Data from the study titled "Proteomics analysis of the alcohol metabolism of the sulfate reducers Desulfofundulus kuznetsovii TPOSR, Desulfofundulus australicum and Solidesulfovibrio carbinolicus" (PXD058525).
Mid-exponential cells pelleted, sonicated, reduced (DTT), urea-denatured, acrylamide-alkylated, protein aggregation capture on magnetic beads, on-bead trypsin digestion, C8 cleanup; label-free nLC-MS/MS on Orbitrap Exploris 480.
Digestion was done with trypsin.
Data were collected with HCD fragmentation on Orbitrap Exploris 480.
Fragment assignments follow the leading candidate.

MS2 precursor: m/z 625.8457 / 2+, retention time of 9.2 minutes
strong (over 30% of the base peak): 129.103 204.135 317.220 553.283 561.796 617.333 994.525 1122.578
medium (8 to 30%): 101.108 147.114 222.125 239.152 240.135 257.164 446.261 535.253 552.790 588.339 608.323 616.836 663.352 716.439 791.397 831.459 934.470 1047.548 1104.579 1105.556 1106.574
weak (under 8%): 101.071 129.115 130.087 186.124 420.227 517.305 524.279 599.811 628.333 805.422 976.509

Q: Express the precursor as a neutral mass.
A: 1249.677 Da, obtained as 2 × (m/z − 1.00728).

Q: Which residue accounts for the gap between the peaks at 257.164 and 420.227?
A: Here the gap is 163.063, a match for tyrosine (Y) with its residue mass of 163.063.

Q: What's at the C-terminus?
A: K, that is, lysine.

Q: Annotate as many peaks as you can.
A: 129.10 = y(1)-H2O, 994.53 = y(9), 204.14 = y(2), 617.33 = precursor-NH3(2+), 1122.58 = y(10), 553.28 = y(10)-NH3(2+), 561.80 = y(10)(2+), 317.22 = y(3), 552.79 = b(10)(2+), 716.44 = y(7), 831.46 = y(8), 616.84 = precursor-H2O(2+), 240.14 = b(2)-NH3, 934.47 = b(8), 1047.55 = b(9), 1105.56 = y(10)-NH3, 588.34 = y(6), 535.25 = b(4), 147.11 = y(1), 239.15 = b(2)-H2O, 1104.58 = b(10), 446.26 = y(4), 101.11 = a(1), 663.35 = b(5), 257.16 = b(2), 130.09 = y(1)-NH3, 420.23 = b(3), 976.51 = y(9)-H2O, 524.28 = b(9)(2+), 805.42 = b(7), 517.31 = y(5), 186.12 = y(2)-H2O, 101.07 = imm. Q

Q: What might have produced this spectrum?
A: KQYDKAAELGK, 0.99